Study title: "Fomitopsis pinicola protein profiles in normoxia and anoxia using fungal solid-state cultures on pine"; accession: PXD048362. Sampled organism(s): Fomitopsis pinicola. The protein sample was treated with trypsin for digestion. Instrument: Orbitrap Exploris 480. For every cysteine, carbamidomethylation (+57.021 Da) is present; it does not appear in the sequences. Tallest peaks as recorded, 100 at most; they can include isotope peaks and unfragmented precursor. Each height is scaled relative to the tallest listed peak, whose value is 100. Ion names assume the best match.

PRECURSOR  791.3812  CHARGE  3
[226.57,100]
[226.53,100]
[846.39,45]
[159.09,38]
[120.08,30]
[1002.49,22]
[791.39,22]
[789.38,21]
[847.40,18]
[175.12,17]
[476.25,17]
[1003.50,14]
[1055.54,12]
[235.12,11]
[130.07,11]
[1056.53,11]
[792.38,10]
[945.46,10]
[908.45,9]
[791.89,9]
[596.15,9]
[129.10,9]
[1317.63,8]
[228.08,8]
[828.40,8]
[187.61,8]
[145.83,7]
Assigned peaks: 175.12: y1 +R | 476.25: y4 +VSD | 789.38: y7 +PTD | 846.39: y8 +G | 945.46: y9 +V | 1002.49: y10 +G | 1317.63: y12 +WE | 908.45: b9 | 1055.54: b10 +F | 828.40: y8-H2O | 120.08: immonium F | 159.09: immonium W | 847.40: y8 isotope | 1056.53: b10 isotope
Match: GAPHLFGDLFWEGVGPTDVSDR (90%)
Monoisotopic mass: 2371.1233 Da
Error: -0.6 ppm
Matched intensity: 46%
Backbone bonds with an ion: 8 of 21
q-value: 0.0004
Source protein: FAD/NAD-binding domain-containing protein (FOMPIDRAFT_161661, S8FBB3)
Position in protein: 417-438